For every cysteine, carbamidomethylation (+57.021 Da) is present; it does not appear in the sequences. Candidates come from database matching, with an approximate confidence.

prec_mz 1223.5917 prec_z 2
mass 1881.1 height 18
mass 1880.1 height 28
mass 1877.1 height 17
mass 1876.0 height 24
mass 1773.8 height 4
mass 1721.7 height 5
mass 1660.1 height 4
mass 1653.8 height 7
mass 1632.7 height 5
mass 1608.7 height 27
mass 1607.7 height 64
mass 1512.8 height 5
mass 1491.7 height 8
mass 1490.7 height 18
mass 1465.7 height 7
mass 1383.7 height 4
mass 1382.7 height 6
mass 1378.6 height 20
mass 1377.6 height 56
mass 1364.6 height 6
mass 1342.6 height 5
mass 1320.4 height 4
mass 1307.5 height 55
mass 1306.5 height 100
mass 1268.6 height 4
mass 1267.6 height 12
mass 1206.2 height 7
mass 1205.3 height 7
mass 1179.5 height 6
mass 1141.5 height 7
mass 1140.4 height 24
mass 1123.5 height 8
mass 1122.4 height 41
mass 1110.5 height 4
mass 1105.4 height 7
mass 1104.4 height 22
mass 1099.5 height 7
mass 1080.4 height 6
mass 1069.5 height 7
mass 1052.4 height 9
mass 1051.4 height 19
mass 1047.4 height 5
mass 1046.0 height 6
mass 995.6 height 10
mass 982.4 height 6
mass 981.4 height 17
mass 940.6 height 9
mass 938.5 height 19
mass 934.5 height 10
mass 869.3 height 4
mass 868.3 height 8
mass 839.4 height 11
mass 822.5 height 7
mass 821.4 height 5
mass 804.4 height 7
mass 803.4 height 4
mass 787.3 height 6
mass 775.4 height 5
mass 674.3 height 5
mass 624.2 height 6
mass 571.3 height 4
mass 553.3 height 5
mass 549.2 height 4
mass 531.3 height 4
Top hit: IIETNPGNPQDYGLFLADEDPK
ID confidence: 0.99
Mods: none
Explained intensity: 35%
Observed mass: 2445.169 Da
Order not shown by the fragments: P6-G7, P9-D11, G13-L14, A17-K22
Annotation: y6 674.3, y7 787.3, y8 934.5, y10 1104.4, y11 1267.6, y14 1607.7, y14++ 804.4, y15 1721.7, y17 1876.0, y17++ 938.5, y18++ 995.6, y19++ 1046.0, y20++ 1110.5, b5 571.3, b8 839.4, b11 1179.5, b12 1342.6, b14 1512.8, y12-H2O 1364.6, b5-H2O 553.3, b8-H2O 821.4, b8-NH3 822.5, y10 M+1 1105.4, y11 M+1 1268.6, y14 M+1 1608.7, y17 M+1 1877.1

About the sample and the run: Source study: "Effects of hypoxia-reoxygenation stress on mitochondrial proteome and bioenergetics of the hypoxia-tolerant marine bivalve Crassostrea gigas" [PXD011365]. Taxon: Magallana gigas. Proteins were cut into peptides with trypsin. Fragments were measured at unit resolution, so match them within 0.5 m/z.